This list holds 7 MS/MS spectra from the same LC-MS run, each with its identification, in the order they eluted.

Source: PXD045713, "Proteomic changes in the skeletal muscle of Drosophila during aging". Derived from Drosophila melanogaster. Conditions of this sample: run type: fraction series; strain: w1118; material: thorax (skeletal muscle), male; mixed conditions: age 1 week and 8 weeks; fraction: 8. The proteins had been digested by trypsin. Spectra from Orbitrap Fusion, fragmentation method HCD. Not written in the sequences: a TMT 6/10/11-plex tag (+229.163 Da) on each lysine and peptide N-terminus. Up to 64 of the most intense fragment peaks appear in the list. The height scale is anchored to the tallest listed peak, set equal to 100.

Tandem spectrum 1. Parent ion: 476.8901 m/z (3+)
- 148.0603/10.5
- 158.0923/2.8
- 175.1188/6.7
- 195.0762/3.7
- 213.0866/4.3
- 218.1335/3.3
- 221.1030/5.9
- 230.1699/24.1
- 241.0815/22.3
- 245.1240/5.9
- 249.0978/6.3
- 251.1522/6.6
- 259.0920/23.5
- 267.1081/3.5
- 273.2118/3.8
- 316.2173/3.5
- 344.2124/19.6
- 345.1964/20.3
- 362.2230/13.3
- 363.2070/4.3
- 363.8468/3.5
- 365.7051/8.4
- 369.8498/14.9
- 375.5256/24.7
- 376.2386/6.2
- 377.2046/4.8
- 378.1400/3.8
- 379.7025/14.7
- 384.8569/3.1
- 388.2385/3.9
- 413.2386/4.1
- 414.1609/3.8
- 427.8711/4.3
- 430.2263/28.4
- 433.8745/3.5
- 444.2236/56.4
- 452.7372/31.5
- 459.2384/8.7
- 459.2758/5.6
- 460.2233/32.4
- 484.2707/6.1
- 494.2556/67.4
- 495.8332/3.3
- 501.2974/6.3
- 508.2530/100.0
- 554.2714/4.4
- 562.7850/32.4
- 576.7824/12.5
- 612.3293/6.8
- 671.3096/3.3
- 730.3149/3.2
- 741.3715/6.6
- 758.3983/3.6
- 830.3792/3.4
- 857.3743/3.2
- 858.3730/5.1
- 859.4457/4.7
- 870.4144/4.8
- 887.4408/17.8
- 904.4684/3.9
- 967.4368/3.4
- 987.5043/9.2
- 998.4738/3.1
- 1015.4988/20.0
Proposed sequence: DRQEEQHEE
Conf.: very strong, 99%
Alternative assignments: n/a
Cleavages seen: 7 of 8
What each peak is: y(1) (148.0603), whole tag (230.1699), internal HE-H2O (249.0978), b(2)²⁺ (251.1522), y(2)-H2O (259.0920), internal HE (267.1081), b(1) (345.1964), b(4)²⁺ (379.7025), y(3) (414.1609), b(5)²⁺ (444.2236), b(2)-NH3 (484.2707), b(2) (501.2974), b(6)²⁺ (508.2530), b(7)²⁺ (576.7824), b(3)-NH3 (612.3293), b(4)-NH3 (741.3715), b(4) (758.3983), a(5) (859.4457), b(5)-NH3 (870.4144), b(5) (887.4408), a(6) (987.5043), b(6)-NH3 (998.4738), b(6) (1015.4988)

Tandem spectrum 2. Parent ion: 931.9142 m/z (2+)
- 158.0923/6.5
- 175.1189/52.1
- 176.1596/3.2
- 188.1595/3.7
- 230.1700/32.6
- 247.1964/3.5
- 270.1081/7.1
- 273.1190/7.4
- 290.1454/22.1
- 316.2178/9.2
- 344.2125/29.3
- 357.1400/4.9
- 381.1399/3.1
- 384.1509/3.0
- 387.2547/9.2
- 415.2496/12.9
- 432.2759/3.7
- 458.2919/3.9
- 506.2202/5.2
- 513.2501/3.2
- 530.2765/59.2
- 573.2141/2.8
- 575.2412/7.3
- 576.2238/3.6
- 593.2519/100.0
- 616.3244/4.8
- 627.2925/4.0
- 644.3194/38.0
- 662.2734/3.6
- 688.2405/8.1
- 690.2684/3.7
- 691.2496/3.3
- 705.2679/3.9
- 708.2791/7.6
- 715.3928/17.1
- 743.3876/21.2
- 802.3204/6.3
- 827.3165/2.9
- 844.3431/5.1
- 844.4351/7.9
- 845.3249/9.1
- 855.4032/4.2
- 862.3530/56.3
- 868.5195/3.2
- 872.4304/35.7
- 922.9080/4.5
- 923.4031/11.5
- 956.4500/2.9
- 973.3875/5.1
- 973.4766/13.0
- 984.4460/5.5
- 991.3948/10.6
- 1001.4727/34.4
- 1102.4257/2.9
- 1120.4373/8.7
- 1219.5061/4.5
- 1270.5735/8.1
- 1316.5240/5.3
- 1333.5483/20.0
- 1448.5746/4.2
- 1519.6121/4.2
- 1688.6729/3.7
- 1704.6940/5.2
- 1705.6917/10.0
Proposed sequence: NADNVEEPGDSSEDR
Conf.: very strong, 99%
Alternative assignments: n/a
Cleavages seen: 12 of 14
What each peak is: y(1)-NH3 (158.0923), y(1) (175.1189), whole tag (230.1700), internal PGD (270.1081), y(2)-NH3 (273.1190), y(2) (290.1454), a(1) (316.2178), b(1) (344.2125), internal PGDS (357.1400), a(2) (387.2547), b(2) (415.2496), y(4) (506.2202), b(3)-NH3 (513.2501), b(3) (530.2765), internal PGDSSE (573.2141), y(5)-H2O (575.2412), y(5)-NH3 (576.2238), y(5) (593.2519), a(4) (616.3244), b(4)-NH3 (627.2925), b(4) (644.3194), y(6)-H2O (690.2684), y(6)-NH3 (691.2496), y(6) (708.2791), a(5) (715.3928), b(5) (743.3876), y(8)-H2O (844.3431), a(6) (844.4351), y(8)-NH3 (845.3249), b(6)-NH3 (855.4032), y(8) (862.3530), b(6) (872.4304), precursor-H2O²⁺ (922.9080), precursor-NH3²⁺ (923.4031), y(9)-H2O (973.3875), a(7) (973.4766), b(7)-NH3 (984.4460), y(9) (991.3948), b(7) (1001.4727), y(10)-H2O (1102.4257), y(10) (1120.4373), y(11) (1219.5061), b(10) (1270.5735), y(12)-NH3 (1316.5240), y(12) (1333.5483), y(13) (1448.5746), y(14) (1519.6121)

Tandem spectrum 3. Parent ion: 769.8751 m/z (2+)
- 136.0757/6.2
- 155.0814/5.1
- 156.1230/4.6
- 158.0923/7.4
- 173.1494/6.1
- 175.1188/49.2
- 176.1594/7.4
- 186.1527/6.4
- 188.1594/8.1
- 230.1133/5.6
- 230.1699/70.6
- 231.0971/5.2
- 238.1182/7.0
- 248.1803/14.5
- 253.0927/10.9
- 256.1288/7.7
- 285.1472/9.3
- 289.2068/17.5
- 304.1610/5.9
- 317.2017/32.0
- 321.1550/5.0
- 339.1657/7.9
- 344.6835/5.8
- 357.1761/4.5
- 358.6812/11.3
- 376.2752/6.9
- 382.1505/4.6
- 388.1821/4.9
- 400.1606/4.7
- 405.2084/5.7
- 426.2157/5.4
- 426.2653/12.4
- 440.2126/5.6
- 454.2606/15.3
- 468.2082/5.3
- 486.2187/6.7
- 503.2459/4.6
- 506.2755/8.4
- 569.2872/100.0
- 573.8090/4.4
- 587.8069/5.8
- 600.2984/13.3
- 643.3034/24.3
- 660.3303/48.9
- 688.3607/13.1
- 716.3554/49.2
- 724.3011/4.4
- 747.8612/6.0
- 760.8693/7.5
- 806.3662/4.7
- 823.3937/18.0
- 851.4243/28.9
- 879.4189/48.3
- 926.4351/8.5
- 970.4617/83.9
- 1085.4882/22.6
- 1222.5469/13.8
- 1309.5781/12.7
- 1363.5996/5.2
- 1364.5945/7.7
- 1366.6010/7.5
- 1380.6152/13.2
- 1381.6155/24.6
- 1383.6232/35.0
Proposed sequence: SHDFYPGTTER
Conf.: very strong, 99%
Alternative assignments: n/a
Cleavages seen: 8 of 10
What each peak is: imm Y (136.0757), internal PG (155.0814), y(1)-NH3 (158.0923), y(1) (175.1188), whole tag (230.1699), internal TE (231.0971), internal PGT-H2O (238.1182), internal HD (253.0927), internal PGT (256.1288), a(1) (289.2068), y(2) (304.1610), b(1) (317.2017), internal PGTT (357.1761), y(3)-NH3 (388.1821), internal HDF (400.1606), y(3) (405.2084), a(2) (426.2653), b(5)²⁺ (440.2126), b(2) (454.2606), internal PGTTE (486.2187), b(3) (569.2872), y(6)-NH3 (643.3034), y(6) (660.3303), a(4) (688.3607), b(4) (716.3554), precursor-H2O²⁺ (760.8693), y(7)-NH3 (806.3662), y(7) (823.3937), a(5) (851.4243), b(5) (879.4189), y(8) (970.4617), y(9) (1085.4882), y(10) (1222.5469)

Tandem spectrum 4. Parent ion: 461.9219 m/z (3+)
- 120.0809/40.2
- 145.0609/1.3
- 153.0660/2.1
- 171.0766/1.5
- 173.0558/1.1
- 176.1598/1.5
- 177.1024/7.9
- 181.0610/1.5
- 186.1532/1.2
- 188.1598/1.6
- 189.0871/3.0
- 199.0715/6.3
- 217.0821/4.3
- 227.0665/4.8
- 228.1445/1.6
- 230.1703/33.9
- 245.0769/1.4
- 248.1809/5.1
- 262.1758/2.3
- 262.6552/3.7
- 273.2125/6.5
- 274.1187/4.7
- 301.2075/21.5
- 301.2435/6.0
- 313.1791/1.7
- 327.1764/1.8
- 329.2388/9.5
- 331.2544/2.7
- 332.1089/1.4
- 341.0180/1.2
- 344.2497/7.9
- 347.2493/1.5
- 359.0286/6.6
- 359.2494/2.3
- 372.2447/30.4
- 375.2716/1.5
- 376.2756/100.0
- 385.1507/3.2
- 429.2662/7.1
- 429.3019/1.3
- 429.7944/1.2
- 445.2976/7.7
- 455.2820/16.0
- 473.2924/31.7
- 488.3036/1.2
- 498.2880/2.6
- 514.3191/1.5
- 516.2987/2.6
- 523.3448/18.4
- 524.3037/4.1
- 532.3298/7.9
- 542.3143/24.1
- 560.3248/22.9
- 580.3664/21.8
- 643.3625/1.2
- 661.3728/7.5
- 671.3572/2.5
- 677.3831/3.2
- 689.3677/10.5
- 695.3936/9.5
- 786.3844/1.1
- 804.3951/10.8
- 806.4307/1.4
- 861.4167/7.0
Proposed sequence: AATSEDGFK
Conf.: very strong, 99%
Alternative assignments: n/a
Cleavages seen: 8 of 8
What each peak is: imm F (120.0809), internal DG-CO (145.0609), internal TS-H2O (171.0766), internal DG (173.0558), internal TS (189.0871), internal SE-H2O (199.0715), internal SE (217.0821), internal ED-H2O (227.0665), whole tag (230.1703), internal ED (245.0769), y(2)²⁺ (262.1758), a(1) (273.2125), b(1) (301.2075), internal SED (332.1089), a(2) (344.2497), y(1)-NH3 (359.2494), b(2) (372.2447), y(1) (376.2756), a(3) (445.2976), b(3)-H2O (455.2820), b(3) (473.2924), y(2) (523.3448), a(4) (532.3298), b(4)-H2O (542.3143), b(4) (560.3248), y(3) (580.3664), a(5) (661.3728), b(5)-H2O (671.3572), y(4)-H2O (677.3831), b(5) (689.3677), y(4) (695.3936), b(6)-H2O (786.3844), b(6) (804.3951), y(5)-H2O (806.4307), b(7) (861.4167)

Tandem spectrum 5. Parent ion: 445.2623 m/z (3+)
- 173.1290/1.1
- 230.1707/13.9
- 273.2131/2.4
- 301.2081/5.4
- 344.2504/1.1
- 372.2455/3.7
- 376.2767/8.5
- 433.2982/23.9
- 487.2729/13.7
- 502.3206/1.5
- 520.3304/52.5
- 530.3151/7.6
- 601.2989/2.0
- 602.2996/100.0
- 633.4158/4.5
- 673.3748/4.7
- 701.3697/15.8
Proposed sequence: AADDVISGK
Conf.: very strong, 99%
Alternative assignments: n/a
Cleavages seen: 8 of 8
What each peak is: whole tag (230.1707), a(1) (273.2131), b(1) (301.2081), a(2) (344.2504), b(2) (372.2455), y(1) (376.2767), y(2) (433.2982), b(3) (487.2729), y(3)-H2O (502.3206), y(3) (520.3304), b(4) (602.2996), y(4) (633.4158), a(5) (673.3748), b(5) (701.3697)

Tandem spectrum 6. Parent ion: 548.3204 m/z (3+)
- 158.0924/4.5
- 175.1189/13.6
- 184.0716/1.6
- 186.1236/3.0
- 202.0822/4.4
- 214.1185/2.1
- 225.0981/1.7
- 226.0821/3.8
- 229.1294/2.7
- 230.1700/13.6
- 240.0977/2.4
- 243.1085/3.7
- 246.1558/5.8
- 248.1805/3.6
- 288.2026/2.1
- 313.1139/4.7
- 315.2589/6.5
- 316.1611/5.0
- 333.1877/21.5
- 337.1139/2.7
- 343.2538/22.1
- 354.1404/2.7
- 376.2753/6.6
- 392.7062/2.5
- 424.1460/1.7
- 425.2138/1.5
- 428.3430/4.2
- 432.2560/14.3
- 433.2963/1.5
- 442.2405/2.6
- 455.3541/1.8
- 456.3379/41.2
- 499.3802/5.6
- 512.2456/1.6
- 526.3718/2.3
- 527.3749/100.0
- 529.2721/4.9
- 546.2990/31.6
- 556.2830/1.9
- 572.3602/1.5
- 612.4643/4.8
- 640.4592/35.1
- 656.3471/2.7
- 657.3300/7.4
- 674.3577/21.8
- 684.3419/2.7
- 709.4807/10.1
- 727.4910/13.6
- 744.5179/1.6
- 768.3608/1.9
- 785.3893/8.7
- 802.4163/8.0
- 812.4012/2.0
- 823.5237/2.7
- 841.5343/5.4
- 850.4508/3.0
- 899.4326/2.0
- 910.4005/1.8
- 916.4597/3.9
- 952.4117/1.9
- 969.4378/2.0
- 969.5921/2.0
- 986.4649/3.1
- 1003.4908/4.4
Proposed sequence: LIAISNQQNVSAR
Conf.: very strong, 99%
Alternative assignments: n/a
Cleavages seen: 12 of 12
What each peak is: y(1)-NH3 (158.0924), y(1) (175.1189), internal SN-H2O (184.0716), internal NV-CO (186.1236), internal SN (202.0822), internal NV (214.1185), y(2)-NH3 (229.1294), whole tag (230.1700), internal NQ (243.1085), y(2) (246.1558), a(1) (315.2589), y(3)-NH3 (316.1611), y(3) (333.1877), b(1) (343.2538), y(7)-H2O²⁺ (392.7062), a(2) (428.3430), y(4) (432.2560), b(2) (456.3379), a(3) (499.3802), b(3) (527.3749), y(5)-NH3 (529.2721), y(5) (546.2990), a(4) (612.4643), b(4) (640.4592), y(6)-H2O (656.3471), y(6)-NH3 (657.3300), y(6) (674.3577), b(5)-H2O (709.4807), b(5) (727.4910), y(7)-NH3 (785.3893), y(7) (802.4163), b(6)-H2O (823.5237), b(6) (841.5343), y(8)-NH3 (899.4326), y(8) (916.4597), b(7) (969.5921), y(9)-NH3 (986.4649), y(9) (1003.4908)

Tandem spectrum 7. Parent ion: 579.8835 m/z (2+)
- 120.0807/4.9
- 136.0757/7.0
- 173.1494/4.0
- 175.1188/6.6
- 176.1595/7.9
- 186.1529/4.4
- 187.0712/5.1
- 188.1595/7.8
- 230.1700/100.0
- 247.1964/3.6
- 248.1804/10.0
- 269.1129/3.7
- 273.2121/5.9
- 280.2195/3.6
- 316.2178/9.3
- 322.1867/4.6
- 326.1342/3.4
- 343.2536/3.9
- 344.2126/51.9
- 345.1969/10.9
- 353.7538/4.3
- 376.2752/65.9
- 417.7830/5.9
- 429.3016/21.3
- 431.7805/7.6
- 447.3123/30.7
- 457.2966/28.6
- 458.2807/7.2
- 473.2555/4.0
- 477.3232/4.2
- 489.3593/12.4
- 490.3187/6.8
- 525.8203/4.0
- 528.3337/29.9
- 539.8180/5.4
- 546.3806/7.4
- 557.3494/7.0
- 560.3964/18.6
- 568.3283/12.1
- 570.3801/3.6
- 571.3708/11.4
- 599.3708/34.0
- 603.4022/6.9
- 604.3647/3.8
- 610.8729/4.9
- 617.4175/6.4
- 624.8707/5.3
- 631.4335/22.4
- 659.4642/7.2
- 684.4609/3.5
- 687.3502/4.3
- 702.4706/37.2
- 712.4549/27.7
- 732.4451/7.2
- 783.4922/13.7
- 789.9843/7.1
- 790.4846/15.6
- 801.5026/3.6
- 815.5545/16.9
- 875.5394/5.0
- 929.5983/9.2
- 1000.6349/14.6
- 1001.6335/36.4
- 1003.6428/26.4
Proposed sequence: NIAALAK
Conf.: very strong, 99%
Alternative assignments: n/a
Cleavages seen: 6 of 6
What each peak is: whole tag (230.1700), y(4)²⁺ (316.2178), b(1) (344.2126), y(1) (376.2752), a(2) (429.3016), y(2) (447.3123), b(2) (457.2966), b(3) (528.3337), y(3) (560.3964), precursor-NH3²⁺ (571.3708), b(4) (599.3708), y(4) (631.4335), a(5) (684.4609), y(5) (702.4706), b(5) (712.4549), b(6) (783.4922), y(6) (815.5545)